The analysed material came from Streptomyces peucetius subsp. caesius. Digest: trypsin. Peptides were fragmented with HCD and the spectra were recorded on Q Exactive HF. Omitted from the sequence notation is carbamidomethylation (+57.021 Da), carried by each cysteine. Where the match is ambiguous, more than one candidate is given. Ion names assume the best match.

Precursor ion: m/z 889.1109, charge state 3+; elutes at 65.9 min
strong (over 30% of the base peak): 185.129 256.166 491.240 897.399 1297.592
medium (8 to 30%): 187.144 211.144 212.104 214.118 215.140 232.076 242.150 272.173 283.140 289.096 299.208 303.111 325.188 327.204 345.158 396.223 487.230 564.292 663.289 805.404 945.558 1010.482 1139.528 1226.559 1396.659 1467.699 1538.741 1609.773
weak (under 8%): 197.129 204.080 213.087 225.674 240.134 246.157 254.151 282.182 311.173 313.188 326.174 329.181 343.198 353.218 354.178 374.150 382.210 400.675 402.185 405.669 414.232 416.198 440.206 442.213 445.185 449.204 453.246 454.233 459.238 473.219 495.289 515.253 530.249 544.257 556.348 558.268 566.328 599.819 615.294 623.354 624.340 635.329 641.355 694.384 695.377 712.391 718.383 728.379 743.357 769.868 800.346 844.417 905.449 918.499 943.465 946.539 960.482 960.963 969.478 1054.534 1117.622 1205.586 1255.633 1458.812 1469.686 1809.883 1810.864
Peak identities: 897.40 (y8) | 1297.59 (y12) | 256.17 (b3) | 185.13 (b2) | 491.24 (y4) | 1226.56 (y11) | 1396.66 (y13) | 1467.70 (y14) | 1010.48 (y9) | 1538.74 (y15) | 663.29 (y6) | 1609.77 (y16) | 327.20 (b4) | 303.11 (int. AAC) | 289.10 (int. CAG) | 242.15 (int. LQ) | 214.12 (int. AAA) | 299.21 (a4) | 211.14 (int. LP) | 232.08 (int. AC) | 1139.53 (y10) | 487.23 (b5) | 905.45 (y18^2) | 311.17 (int. LQS-H2O) | 449.20 (y8^2) | 374.15 (int. AAAC) | 1054.53 (y21^2) | 313.19 (int. AAAV) | 943.47 (b10) | 615.29 (b7) | 1809.88 (y18) | 343.20 (int. SLAA) | 459.24 (a5) | 769.87 (y15^2) | 960.48 (y19-H2O^2) | 969.48 (y19^2) | 204.08 (int. AC-CO) | 728.38 (b8) | 558.27 (b6) | 329.18 (int. LQS) | 400.68 (y7^2) | 960.96 (y19-NH3^2) | 1205.59 (y24^2) | 800.35 (y7)
Match: LAAACAGLQSLAAAVASELPHGDGQMR
How sure: 0.99
Close rivals: none
Mods: only the fixed ones
Elemental formula: C111H185N35O37S2
Mass error: -0.1 ppm
Cleavages seen: 21 of 26
Measured neutral mass: 2664.311 Da
Order taken from the database: L1-A2, G22-D23, G24-R27